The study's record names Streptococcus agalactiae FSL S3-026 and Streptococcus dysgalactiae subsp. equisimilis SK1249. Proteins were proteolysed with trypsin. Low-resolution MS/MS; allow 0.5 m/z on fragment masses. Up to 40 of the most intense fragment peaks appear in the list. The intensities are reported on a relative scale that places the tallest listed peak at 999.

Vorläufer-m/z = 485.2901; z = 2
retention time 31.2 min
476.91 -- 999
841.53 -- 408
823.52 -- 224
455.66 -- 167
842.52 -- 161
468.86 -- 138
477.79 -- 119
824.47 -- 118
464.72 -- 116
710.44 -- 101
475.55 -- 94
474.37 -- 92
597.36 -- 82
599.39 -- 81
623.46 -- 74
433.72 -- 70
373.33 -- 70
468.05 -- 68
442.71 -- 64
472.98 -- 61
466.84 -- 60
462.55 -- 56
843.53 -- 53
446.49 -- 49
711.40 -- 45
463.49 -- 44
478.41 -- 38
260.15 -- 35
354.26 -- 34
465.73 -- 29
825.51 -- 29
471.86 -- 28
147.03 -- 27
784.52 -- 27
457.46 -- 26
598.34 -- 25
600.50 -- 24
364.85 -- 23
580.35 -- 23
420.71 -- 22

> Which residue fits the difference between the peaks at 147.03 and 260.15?
With a residue mass of 113.08, leucine or isoleucine (L/I) matches the gap of 113.12.

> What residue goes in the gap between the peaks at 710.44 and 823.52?
Peak-to-peak difference 113.08; matches leucine or isoleucine (L/I), residue mass 113.08.

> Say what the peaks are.
147.03 [y1], 260.15 [y2], 354.26 [b4-NH3], 373.33 [y3], 580.35 [b6-NH3], 597.36 [b6], 598.34 [b6 M+1], 599.39 [y5], 600.50 [y5 M+1], 710.44 [b7], 711.40 [b7 M+1], 784.52 [y7], 823.52 [b8], 841.53 [y8], 842.52 [y8 M+1]

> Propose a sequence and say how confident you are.
KGANPELIK (almost certain)

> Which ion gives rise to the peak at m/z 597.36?
m/z 597.36: b6, the first 6 residues (KGANPE), charge 1+.

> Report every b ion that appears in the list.
b6, b7 and b8.